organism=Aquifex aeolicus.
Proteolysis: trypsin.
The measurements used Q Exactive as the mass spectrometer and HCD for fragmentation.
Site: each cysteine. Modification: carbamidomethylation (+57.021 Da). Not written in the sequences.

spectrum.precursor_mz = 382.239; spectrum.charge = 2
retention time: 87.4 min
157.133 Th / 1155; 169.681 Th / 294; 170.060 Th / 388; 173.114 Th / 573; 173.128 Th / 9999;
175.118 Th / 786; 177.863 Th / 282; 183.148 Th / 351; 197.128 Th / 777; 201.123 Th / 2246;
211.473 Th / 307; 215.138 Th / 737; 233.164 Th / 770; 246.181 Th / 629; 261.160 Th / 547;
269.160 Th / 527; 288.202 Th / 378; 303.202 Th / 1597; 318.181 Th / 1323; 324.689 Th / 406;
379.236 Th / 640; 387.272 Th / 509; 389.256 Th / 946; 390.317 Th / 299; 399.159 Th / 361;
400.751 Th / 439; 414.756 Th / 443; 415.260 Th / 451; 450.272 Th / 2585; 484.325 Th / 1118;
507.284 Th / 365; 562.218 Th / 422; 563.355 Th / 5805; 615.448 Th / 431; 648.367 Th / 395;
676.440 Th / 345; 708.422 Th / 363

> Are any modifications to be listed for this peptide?
None.

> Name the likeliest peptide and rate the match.
SILFGVK
Estimated confidence: very high

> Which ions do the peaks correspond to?
246.181 = y2 +VK | 303.202 = y3 +G | 450.272 = y4 +F | 563.355 = y5 +L | 676.440 = y6 +I | 201.123 = b2 +SI | 173.128 = a2 | 233.164 = int(LF-28) | 261.160 = int(LF) | 318.181 = int(LFG)

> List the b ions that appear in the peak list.
b2.

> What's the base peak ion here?
Peak at m/z 173.128, assigned a2: the first 2 residues (SI), charge 1+, minus CO.